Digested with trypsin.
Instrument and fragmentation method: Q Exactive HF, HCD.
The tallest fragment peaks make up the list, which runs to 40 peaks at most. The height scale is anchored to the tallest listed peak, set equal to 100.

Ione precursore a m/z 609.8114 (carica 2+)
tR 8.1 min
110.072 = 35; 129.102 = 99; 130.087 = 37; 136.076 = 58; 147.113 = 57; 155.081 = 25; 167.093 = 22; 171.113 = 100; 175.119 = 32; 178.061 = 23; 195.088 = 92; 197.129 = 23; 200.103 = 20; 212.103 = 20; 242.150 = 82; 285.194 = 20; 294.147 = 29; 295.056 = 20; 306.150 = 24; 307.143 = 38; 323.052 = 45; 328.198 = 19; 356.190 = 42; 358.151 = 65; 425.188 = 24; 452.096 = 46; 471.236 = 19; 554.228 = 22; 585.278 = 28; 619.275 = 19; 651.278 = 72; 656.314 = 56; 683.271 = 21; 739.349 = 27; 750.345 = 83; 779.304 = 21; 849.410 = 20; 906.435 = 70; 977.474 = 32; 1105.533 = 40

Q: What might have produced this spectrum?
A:
* IGAAGVVSQEC[+57.0215]K	0.99

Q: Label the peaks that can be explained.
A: 129.102 y1-18, 130.087 y1-17, 147.113 y1, 171.113 b2, 200.103 internal GAA, 242.150 b3, 307.143 y2, 651.278 y5, 750.345 y6, 849.410 y7, 906.435 y8, 977.474 y9, 1105.533 y11
Further peaks fit a co-eluting peptide: GHYLNATAGTC[+57.0215]EEMM[+15.9949]K [z=3] - 195.088 b2, 294.147 y2, 358.151 b3, 425.188 y3, 471.236 b4, 554.228 y4, 585.278 b5, 656.314 b6, 683.271 y5